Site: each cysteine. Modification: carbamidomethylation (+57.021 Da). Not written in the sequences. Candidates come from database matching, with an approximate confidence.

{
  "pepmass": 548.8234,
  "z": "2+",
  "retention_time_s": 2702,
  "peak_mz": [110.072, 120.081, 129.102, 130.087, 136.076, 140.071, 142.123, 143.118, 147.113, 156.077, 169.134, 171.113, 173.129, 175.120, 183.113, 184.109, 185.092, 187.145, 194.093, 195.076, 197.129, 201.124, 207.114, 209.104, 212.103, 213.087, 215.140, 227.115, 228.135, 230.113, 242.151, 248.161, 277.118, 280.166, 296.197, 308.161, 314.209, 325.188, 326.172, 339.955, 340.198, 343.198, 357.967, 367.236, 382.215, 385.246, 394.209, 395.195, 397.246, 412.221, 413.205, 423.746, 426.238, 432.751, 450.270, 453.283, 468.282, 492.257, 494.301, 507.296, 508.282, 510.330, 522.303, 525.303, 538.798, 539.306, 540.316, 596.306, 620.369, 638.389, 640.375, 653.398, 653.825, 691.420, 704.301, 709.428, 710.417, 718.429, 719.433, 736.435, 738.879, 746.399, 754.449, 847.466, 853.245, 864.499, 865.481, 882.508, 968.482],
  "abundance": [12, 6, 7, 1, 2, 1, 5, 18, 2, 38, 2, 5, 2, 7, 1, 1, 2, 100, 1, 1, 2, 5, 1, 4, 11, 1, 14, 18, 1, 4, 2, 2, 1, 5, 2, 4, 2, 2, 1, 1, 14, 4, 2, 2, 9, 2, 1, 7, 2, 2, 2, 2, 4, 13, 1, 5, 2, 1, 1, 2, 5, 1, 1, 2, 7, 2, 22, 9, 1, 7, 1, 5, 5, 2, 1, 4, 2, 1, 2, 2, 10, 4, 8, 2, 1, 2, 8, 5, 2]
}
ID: TIQTISLLAH (prob. 0.99)
Modified residues: none; Calculated monoisotopic mass: 1095.6288 Da; Precursor mass error: +3.1 ppm; Share of listed intensity explained: 63%; Backbone bonds with an ion: 8 of 9; Species: Homo sapiens; Observed mass: 1095.632 Da; Order not shown by the fragments: T1-I2
Ions assigned: 156.077 is y1 +H, 227.115 is y2 +A, 340.198 is y3 +L, 453.283 is y4 +L, 540.316 is y5 +S, 653.398 is y6 +I, 754.449 is y7 +T, 882.508 is y8 +Q, 215.140 is b2 +TI, 343.198 is b3 +Q, 209.104 is y2-H2O, 522.303 is y5-H2O, 736.435 is y7-H2O, 864.499 is y8-H2O, 865.481 is y8-NH3, 432.751 is y8-H2O 2+, 197.129 is b2-H2O, 325.188 is b3-H2O, 326.172 is b3-NH3, 426.238 is b4-H2O, 187.145 is a2, 173.129 is int. IS-CO, 183.113 is int. IS-H2O, 201.124 is int. IS, 212.103 is int. QT-H2O, 230.113 is int. QT, 242.151 is int. IQ, 296.197 is int. ISL-H2O, 314.209 is int. ISL, 385.246 is int. SLLA, 110.072 is immonium H

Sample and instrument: Biological source: Homo sapiens. The peptide ions were fragmented by HCD.